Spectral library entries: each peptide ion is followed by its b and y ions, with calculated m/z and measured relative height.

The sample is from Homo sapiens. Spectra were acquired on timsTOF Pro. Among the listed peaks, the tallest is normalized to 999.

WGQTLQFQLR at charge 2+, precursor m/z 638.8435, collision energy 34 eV
Mz = 288.203; RelativeIntensity = 464; ann = y2
Mz = 372.167; RelativeIntensity = 562; ann = b3
Mz = 416.262; RelativeIntensity = 268; ann = y3
Mz = 473.214; RelativeIntensity = 459; ann = b4
Mz = 563.330; RelativeIntensity = 682; ann = y4
Mz = 586.298; RelativeIntensity = 317; ann = b5
Mz = 691.389; RelativeIntensity = 999; ann = y5
Mz = 804.473; RelativeIntensity = 470; ann = y6
Mz = 905.520; RelativeIntensity = 519; ann = y7
Mz = 989.484; RelativeIntensity = 289; ann = b8
Mz = 1033.579; RelativeIntensity = 333; ann = y8
Mz = 1090.600; RelativeIntensity = 633; ann = y9

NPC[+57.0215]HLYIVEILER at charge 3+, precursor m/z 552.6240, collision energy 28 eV
Mz = 417.246; RelativeIntensity = 999; ann = y3
Mz = 449.716; RelativeIntensity = 701; ann = b7 2+
Mz = 509.193; RelativeIntensity = 330; ann = b4
Mz = 530.330; RelativeIntensity = 935; ann = y4
Mz = 622.277; RelativeIntensity = 494; ann = b5
Mz = 659.372; RelativeIntensity = 510; ann = y5
Mz = 758.441; RelativeIntensity = 324; ann = y6
Mz = 785.340; RelativeIntensity = 351; ann = b6
Mz = 871.525; RelativeIntensity = 457; ann = y7
Mz = 898.424; RelativeIntensity = 404; ann = b7
Mz = 997.492; RelativeIntensity = 223; ann = b8
Mz = 1126.535; RelativeIntensity = 489; ann = b9

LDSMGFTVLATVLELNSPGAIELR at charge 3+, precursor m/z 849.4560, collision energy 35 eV
Mz = 504.212; RelativeIntensity = 558; ann = b5
Mz = 530.330; RelativeIntensity = 279; ann = y4
Mz = 601.367; RelativeIntensity = 456; ann = y5
Mz = 651.281; RelativeIntensity = 522; ann = b6
Mz = 658.388; RelativeIntensity = 406; ann = y6
Mz = 755.441; RelativeIntensity = 999; ann = y7
Mz = 756.425; RelativeIntensity = 497; ann = y14 2+
Mz = 842.473; RelativeIntensity = 360; ann = y8
Mz = 851.397; RelativeIntensity = 203; ann = b8
Mz = 956.516; RelativeIntensity = 325; ann = y9
Mz = 1035.518; RelativeIntensity = 218; ann = b10
Mz = 1050.589; RelativeIntensity = 370; ann = y20 2+
Mz = 1069.600; RelativeIntensity = 385; ann = y10
Mz = 1136.566; RelativeIntensity = 314; ann = b11
Mz = 1198.643; RelativeIntensity = 512; ann = y11
Mz = 1235.634; RelativeIntensity = 624; ann = b12
Mz = 1311.727; RelativeIntensity = 117; ann = y12